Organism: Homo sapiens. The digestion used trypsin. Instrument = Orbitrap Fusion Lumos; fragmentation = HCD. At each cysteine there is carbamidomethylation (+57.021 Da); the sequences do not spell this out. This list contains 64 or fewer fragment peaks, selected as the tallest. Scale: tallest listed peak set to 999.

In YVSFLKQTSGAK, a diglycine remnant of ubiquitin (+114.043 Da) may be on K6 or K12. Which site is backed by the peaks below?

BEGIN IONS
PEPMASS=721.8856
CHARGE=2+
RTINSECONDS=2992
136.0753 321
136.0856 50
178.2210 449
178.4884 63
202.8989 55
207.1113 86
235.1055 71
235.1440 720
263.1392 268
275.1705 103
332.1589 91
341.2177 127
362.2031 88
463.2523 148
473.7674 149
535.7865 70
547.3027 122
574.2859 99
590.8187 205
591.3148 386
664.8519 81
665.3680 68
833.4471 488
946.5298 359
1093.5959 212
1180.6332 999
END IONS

Assigned site K6: YVSFLK(+114.04)QTSGAK. For y3 at 275.1705, y5 at 463.2523 and y6 at 591.3148, K6 gives a match and placement on K12 gives none.

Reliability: almost certain, 99%
Peak annotations: y3 +GAK (275.17); y4 +S (362.20); y5 +T (463.25); y6 +Q (591.31); y7 +K(+114.04) (833.45); y8 +L (946.53); y8++ (473.77); y9 +F (1093.60); y9++ (547.30); y10 +S (1180.63); y10++ (590.82); b2 +YV (263.14); y6-NH3 (574.29); b3-H2O (332.16); a2 (235.14); int SF-CO (207.11); int SF (235.11); imm Y (136.08)